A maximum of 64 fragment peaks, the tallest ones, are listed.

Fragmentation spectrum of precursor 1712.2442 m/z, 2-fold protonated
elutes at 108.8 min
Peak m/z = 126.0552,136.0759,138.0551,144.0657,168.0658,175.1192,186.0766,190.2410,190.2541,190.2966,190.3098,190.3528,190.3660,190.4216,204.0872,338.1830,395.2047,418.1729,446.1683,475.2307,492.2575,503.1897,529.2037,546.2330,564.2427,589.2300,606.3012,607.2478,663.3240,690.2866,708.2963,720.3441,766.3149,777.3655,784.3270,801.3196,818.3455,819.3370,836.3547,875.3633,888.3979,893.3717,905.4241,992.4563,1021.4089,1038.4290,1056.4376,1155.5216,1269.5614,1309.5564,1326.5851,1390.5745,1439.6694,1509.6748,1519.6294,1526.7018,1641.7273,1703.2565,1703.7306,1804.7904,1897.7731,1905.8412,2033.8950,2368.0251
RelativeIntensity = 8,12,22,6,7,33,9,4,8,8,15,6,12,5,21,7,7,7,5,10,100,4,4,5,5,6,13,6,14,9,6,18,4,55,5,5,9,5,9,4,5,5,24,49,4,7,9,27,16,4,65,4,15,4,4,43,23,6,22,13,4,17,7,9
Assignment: GSQGGGYTQGYGGGYQTYDSLGNYSQGGGNPGYR
Match probability: 99%
Also possible: nothing close
Mods: none
Chemical formula: C146H203N43O54
Mass error: +8.1 ppm
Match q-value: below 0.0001
Source protein: Protein FAM98A (A0A8R2R9G0)
Residues: 469-502
Species: Bombyx mori
Observed mass: 3422.474 Da
Order taken from the database: G1-Y7, G12-Y15
Annotation:
m/z 492.26: y4
m/z 1326.59: y13
m/z 777.37: y8
m/z 992.46: y10
m/z 1526.70: y15
m/z 175.12: y1
m/z 1155.52: y11
m/z 905.42: y9
m/z 1641.73: y16
m/z 1703.73: prec-NH3++
m/z 720.34: y7
m/z 1905.84: y18
m/z 1269.56: y12
m/z 1439.67: y14
m/z 663.32: y6
m/z 1804.79: y17
m/z 606.30: y5
m/z 136.08: imm(Y)
m/z 475.23: y4-NH3
m/z 690.29: b8-H2O
m/z 836.35: b9
m/z 1056.44: b11
m/z 2368.03: y23
m/z 818.35: b9-H2O
m/z 1038.43: b11-H2O
m/z 2033.90: y19
m/z 395.20: y3
m/z 338.18: y2
m/z 708.30: b8
m/z 607.25: b7
m/z 888.40: y9-NH3
m/z 893.37: b10
m/z 875.36: b10-H2O
m/z 1509.67: y15-NH3
m/z 1897.77: b19
m/z 1390.57: b15
m/z 1309.56: y13-NH3

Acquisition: Organism: Bombyx mori. Recorded for this sample: extract: HILIC glycopeptide enrichment, trypsin in-solution digest. The enzyme used for digestion was trypsin. The peptide ions were fragmented by HCD; the mass spectrometer was Q Exactive HF.